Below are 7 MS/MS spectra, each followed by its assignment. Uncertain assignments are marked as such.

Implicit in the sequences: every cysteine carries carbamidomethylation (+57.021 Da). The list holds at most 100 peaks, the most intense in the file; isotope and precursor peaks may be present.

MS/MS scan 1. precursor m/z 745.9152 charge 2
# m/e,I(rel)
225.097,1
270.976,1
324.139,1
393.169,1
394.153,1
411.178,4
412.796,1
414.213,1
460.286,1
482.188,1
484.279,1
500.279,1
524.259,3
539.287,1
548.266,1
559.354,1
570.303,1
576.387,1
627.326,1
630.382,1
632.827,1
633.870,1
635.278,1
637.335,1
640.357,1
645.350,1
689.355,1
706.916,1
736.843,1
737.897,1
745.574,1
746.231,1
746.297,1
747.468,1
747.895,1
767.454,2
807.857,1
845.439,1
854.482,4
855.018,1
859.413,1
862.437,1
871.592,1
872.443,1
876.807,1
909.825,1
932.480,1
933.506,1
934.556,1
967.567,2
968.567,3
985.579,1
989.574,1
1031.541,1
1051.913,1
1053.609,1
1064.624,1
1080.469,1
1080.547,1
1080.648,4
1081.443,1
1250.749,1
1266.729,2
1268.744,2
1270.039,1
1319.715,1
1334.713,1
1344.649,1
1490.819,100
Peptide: SHWILSHAVALTR [0.90]
Error: +0.3 ppm | Bonds covered: 8 of 12
Peak labels: 225.097 is b2, 393.169 is b3-H2O, 411.178 is b3, 460.286 is y4, 484.279 is y9++, 524.259 is b4, 559.354 is y5, 630.382 is y6, 633.870 is y11++, 637.335 is b5, 767.454 is y7, 854.482 is y8, 932.480 is b8, 967.567 is y9, 1031.541 is b9, 1080.648 is y10, 1266.729 is y11, 1490.819 is precursor

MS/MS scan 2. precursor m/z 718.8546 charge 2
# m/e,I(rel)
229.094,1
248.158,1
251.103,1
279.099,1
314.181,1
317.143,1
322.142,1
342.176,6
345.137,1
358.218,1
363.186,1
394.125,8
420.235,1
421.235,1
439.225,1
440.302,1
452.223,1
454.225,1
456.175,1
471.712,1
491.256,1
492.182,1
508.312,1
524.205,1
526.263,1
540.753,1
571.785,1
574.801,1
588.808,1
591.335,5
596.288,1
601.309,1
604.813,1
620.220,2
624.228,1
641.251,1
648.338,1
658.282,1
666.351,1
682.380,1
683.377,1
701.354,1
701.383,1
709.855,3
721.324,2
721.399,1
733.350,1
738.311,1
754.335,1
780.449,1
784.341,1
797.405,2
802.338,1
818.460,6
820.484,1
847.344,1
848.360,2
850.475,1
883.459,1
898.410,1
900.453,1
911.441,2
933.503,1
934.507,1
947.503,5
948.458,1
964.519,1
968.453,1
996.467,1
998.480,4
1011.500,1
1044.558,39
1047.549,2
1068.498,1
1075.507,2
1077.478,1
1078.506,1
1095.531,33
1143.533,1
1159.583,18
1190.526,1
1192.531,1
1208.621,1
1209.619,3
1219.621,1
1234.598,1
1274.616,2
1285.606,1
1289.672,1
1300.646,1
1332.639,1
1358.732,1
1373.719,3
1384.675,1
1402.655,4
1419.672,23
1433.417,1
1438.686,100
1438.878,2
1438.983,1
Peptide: NNLPSNDSSK(hib)FK [0.65] or NNLPSNDSSKFK(hib) [0.20] or other [0.15]
Peak labels (best match): 229.094 is b2, 314.181 is a3, 342.176 is b3, 439.225 is b4, 508.312 is y3, 526.263 is b5, 596.288 is y10-NH3++, 604.813 is y10++, 682.380 is y5, 709.855 is precursor-H2O++, 738.311 is b7-NH3, 797.405 is y6, 911.441 is y7, 998.480 is y8, 1078.506 is y9-NH3, 1095.531 is y9, 1143.533 is b10, 1208.621 is y10

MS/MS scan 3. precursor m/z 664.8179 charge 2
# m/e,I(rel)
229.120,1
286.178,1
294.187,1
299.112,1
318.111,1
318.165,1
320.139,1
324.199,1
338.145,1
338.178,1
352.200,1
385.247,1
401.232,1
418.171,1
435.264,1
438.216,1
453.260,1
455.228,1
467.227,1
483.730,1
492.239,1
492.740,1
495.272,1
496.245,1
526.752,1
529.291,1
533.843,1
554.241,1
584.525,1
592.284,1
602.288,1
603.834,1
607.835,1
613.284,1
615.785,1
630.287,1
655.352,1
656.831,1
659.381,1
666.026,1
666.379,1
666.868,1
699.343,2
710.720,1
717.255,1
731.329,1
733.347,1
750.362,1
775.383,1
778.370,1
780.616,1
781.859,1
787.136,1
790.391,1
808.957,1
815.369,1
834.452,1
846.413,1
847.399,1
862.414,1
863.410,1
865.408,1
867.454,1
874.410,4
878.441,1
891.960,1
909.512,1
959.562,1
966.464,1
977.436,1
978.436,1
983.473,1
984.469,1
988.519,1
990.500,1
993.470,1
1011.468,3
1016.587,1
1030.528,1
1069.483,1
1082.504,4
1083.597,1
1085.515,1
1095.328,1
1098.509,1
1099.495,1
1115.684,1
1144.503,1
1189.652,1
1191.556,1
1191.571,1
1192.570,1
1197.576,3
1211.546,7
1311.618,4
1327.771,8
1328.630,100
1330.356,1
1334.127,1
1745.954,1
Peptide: HK(hib)DYPFHAEV [0.85] or other [0.15]
Error: +1.2 ppm | Bonds covered: 9 of 9
Peak labels: 229.120 is y2-H2O, 318.165 is y3, 324.199 is a2, 352.200 is b2, 455.228 is y4, 467.227 is b3, 602.288 is y5, 630.287 is b4, 699.343 is y6, 846.413 is a6, 862.414 is y7, 874.410 is b6, 977.436 is y8, 983.473 is a7, 1011.468 is b7, 1082.504 is b8, 1191.571 is y9, 1192.570 is y9 13C, 1211.546 is b9, 1328.630 is precursor

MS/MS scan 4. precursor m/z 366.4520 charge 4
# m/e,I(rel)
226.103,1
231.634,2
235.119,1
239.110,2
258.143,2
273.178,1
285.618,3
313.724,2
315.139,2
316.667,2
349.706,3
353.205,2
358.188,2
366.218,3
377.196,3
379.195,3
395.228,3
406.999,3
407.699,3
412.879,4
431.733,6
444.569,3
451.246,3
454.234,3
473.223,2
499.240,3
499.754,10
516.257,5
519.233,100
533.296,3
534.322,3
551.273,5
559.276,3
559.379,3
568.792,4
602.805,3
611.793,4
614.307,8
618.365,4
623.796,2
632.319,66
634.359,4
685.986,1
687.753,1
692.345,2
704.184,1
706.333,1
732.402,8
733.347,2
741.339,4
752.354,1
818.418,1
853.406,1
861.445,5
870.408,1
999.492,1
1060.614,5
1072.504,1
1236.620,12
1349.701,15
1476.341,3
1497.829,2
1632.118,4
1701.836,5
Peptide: LLTHHK(hib)DHFTK [0.45] or LLTHHKDHFTK(hib) [0.30] or other [0.25]
Peak labels (best match): 379.195 is y8+++, 395.228 is y3, 412.879 is y9+++, 499.754 is y7++, 559.276 is y8-H2O++, 861.445 is y6, 1236.620 is y9, 1349.701 is y10

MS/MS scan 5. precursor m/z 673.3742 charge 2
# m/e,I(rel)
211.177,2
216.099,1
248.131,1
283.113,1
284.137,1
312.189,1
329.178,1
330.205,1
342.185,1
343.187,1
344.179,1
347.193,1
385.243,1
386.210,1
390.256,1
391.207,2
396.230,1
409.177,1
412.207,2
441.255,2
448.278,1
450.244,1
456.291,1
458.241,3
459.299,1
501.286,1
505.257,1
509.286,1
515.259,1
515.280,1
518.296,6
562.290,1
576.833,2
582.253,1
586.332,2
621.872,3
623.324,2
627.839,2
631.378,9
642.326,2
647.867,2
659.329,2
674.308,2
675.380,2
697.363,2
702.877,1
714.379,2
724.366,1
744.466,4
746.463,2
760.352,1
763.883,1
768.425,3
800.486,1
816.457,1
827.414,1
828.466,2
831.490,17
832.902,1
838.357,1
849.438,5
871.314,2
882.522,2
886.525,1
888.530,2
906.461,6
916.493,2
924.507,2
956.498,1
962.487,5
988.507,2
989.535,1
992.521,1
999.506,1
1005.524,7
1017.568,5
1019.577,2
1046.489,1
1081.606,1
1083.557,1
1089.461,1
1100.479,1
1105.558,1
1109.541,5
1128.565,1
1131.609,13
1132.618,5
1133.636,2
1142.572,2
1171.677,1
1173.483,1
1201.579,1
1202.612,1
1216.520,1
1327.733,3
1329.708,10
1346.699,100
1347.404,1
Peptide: TINWSLLEK(hib)R [0.90]
Error: -4.7 ppm | Bonds covered: 7 of 9
Peak labels: 329.178 is b3, 509.286 is y7++, 515.259 is b4, 518.296 is y3, 586.332 is b9++, 631.378 is y4, 697.363 is b6-H2O, 744.466 is y5, 828.466 is b7, 831.490 is y6, 1017.568 is y7, 1131.609 is y8, 1132.618 is y8 13C

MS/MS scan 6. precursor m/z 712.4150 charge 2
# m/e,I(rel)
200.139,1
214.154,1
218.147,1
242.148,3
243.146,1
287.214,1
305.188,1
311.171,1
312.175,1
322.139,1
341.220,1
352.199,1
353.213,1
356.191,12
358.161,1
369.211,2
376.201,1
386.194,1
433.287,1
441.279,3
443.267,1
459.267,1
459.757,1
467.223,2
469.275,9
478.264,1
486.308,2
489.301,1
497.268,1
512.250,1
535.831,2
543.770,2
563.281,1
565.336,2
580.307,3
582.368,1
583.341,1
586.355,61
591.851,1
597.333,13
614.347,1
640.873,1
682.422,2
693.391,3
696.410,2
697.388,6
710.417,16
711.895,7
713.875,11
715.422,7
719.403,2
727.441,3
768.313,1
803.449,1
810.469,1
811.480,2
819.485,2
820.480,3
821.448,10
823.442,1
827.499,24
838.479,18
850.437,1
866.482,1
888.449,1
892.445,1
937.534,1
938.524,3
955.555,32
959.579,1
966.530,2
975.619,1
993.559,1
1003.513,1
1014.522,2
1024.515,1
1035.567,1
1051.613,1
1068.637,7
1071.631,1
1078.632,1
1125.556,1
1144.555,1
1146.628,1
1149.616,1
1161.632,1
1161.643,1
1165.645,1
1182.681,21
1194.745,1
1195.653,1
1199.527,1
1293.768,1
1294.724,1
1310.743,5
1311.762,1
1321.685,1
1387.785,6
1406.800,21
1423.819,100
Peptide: LQNLQLQPGK(hib)AK [0.90]
Error: -2.8 ppm | Bonds covered: 9 of 11
Peak labels: 200.139 is y2-H2O, 214.154 is a2, 218.147 is y2, 242.148 is b2, 356.191 is b3, 369.211 is int. PGK(hib), 441.279 is a4, 469.275 is b4, 489.301 is y4, 497.268 is int. QPGK(hib), 580.307 is b5-NH3, 586.355 is y5, 597.333 is b5, 682.422 is a6, 693.391 is b6-NH3, 697.388 is y6-NH3, 710.417 is b6, 810.469 is y7-NH3, 821.448 is b7-NH3, 827.499 is y7, 838.479 is b7, 938.524 is y8-NH3, 955.555 is y8, 1051.613 is y9-NH3, 1068.637 is y9, 1165.645 is y10-NH3, 1182.681 is y10, 1310.743 is y11, 1423.819 is precursor

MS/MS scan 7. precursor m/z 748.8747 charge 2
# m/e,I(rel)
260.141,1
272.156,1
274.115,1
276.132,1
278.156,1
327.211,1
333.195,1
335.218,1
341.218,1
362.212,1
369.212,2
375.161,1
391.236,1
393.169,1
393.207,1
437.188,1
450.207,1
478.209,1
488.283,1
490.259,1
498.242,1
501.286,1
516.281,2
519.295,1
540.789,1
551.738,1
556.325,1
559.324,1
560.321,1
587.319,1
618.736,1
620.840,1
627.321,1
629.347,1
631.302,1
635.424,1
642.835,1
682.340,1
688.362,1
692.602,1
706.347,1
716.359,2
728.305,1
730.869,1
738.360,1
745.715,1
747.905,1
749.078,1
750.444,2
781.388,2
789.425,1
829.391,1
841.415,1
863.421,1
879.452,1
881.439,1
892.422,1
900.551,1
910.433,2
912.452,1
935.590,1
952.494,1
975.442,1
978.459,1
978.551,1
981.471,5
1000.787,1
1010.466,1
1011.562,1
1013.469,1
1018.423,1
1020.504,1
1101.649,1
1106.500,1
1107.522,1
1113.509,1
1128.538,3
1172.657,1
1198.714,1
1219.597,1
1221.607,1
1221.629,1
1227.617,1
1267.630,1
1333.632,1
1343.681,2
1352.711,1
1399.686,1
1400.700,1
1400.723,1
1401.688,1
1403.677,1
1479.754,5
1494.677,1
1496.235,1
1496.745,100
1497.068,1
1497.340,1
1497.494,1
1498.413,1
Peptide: PGK(hib)FAEFDQIMK [0.40] or other [0.60]
Peak labels: 260.141 is y2-H2O, 278.156 is y2, 341.218 is a3, 369.212 is b3, 391.236 is y3, 488.283 is a4, 501.286 is y4-H2O, 516.281 is b4, 519.295 is y4, 559.324 is a5, 587.319 is b5, 688.362 is a6, 716.359 is b6, 781.388 is y6, 863.421 is b7, 892.422 is y7-H2O, 910.433 is y7, 978.459 is b8, 981.471 is y8, 1128.538 is y9, 1219.597 is b10, 1399.686 is y11, 1400.700 is y11 13C, 1496.745 is precursor

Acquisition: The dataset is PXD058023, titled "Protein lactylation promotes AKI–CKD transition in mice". Sample from Mus musculus. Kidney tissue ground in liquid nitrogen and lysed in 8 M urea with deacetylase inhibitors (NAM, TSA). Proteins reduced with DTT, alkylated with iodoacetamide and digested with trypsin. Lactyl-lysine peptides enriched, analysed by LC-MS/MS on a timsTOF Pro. Digested with trypsin. Spectra from timsTOF Pro. Where isotope peaks gave a fragment's charge, it was converted to its singly charged m/z.